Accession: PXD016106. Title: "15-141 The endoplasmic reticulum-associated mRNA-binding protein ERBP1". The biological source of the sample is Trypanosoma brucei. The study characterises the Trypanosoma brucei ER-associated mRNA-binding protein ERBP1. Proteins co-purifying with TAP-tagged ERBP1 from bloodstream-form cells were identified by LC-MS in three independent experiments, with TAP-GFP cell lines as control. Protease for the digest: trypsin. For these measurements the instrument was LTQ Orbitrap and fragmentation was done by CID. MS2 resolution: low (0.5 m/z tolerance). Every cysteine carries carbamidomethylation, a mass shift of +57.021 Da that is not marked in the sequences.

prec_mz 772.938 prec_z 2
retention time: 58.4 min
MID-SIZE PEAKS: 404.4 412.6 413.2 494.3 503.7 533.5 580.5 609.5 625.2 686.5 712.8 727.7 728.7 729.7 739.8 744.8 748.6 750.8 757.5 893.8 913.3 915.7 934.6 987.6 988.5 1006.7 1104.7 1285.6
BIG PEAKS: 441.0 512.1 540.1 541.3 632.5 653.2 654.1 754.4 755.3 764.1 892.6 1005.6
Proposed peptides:
1. [Gln->pyro-Glu]-QTDLVLIFVETKR: high
Modifications: cyclisation to pyroglutamate on the N-terminus; Calculated mass: 1543.8610 Da; Bonds covered: 7 of 12; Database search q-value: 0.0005; Organism: Trypanosoma brucei; Measured neutral mass: 1543.861 Da; Residues the ladder does not order: Q1-D3, I7-F8, T11-R13
Interpreted peaks: y3 404.4, a4 413.2, b4 441.0, y8-H2O++ 494.3, y8++ 503.7, a5 512.1, y4 533.5, b5 540.1, b5 isotope 541.3, y10++ 609.5, a6 625.2, y5 632.5, b6 653.2, b6 isotope 654.1, b7-H2O 748.6, p-H2O++ 764.1, y7 892.6, y7 isotope 893.8, b8 913.3, y8-H2O 987.6, y8 1005.6, y8 isotope 1006.7, y9 1104.7